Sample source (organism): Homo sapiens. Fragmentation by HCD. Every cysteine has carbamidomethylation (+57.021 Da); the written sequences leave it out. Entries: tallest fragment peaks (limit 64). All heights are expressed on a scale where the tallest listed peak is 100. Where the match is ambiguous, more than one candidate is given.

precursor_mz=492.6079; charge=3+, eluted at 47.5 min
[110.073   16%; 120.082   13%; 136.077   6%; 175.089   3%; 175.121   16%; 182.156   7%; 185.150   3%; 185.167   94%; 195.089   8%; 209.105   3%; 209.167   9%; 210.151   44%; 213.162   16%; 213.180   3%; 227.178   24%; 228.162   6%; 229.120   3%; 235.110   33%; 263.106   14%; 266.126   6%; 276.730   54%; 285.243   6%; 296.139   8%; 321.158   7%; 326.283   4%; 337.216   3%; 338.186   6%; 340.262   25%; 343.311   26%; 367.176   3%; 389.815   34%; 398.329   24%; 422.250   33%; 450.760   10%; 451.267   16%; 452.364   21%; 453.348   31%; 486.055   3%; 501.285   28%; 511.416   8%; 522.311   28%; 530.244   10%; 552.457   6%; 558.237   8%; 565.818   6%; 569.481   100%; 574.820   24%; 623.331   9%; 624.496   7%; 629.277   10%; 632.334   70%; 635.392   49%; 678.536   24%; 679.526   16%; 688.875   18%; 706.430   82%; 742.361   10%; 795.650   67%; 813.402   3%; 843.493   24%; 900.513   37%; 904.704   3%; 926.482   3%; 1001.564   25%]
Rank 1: VIDFTGHALALYR 99%
Formula: C69H106N18O18
Theoretical neutral mass: 1474.7932 Da
Mass error: +5.8 ppm
Bond coverage: 12 of 12
Peak identities:
- y1, 175.121
- y2, 338.186
- y3, 451.267
- y4, 522.311
- y5, 635.392
- y6, 706.430
- y7, 843.493
- y7 2+, 422.250
- y8, 900.513
- y8 2+, 450.760
- y9, 1001.564
- y9 2+, 501.285
- y10 2+, 574.820
- y11 2+, 632.334
- y12 2+, 688.875
- b2, 213.162
- y2-NH3, 321.158
- y10-H2O 2+, 565.818
- y11-H2O 2+, 623.331
- a2, 185.167
- int(GH), 195.089
- int(HA), 209.105
- int(ID), 229.120
- int(DF-CO), 235.110
- int(DF), 263.106
- int(GHA), 266.126
- int(TGH), 296.139
- int(TGHA), 367.176
- Imm-H, 110.073
- Imm-F, 120.082
- Imm-Y, 136.077